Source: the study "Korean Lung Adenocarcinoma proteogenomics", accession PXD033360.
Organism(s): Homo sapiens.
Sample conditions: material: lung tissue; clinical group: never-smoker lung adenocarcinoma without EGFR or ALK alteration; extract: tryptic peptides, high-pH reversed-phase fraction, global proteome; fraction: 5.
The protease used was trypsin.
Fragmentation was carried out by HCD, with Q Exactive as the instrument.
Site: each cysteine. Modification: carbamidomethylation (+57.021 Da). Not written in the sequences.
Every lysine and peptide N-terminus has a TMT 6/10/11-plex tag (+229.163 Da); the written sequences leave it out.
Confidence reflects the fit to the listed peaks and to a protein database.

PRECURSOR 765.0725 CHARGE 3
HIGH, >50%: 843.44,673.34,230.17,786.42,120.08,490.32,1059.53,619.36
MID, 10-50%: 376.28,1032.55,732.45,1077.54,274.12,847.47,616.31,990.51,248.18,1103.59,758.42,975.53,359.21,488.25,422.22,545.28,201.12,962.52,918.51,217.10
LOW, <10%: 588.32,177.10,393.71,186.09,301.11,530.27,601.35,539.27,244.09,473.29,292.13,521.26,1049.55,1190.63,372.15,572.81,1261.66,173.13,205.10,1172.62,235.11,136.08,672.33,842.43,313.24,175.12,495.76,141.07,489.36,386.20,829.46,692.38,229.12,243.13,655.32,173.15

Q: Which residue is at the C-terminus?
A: Lysine (K).

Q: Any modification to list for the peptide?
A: None to report.

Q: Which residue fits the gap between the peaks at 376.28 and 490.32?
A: The peaks are 114.04 apart, matching asparagine (N) with residue mass 114.04.

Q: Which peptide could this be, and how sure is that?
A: EEGAGLGFSLAGGADLENK (confidence 0.99)

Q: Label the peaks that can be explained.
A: 376.28: y1 | 490.32: y2 | 619.36: y3 | 732.45: y4 | 847.47: y5 | 918.51: y6 | 975.53: y7 | 1032.55: y8 | 1103.59: y9 | 359.21: b1 | 488.25: b2 | 545.28: b3 | 616.31: b4 | 673.34: b5 | 786.42: b6 | 843.44: b7 | 990.51: b8 | 1077.54: b9 | 1190.63: b10 | 1261.66: b11 | 473.29: y2-NH3 | 601.35: y3-H2O | 829.46: y5-H2O | 655.32: b5-H2O | 1059.53: b9-H2O | 1172.62: b10-H2O | 588.32: a4 | 758.42: a6 | 962.52: a8 | 1049.55: a9 | 173.13: int SL-CO | 177.10: int GF-CO | 186.09: int GAG | 201.12: int SL | 205.10: int GF | 217.10: int FS-H2O | 229.12: int DL | 235.11: int FS | 243.13: int LE | 244.09: int EN | 274.12: int GFS-H2O | 292.13: int GFS | 301.11: int GGAD | 120.08: imm. F | 230.17: intact tag

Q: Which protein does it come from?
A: Pro-interleukin-16 (IL16, Q14005), residues 1119 to 1137.

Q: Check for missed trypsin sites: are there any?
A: No.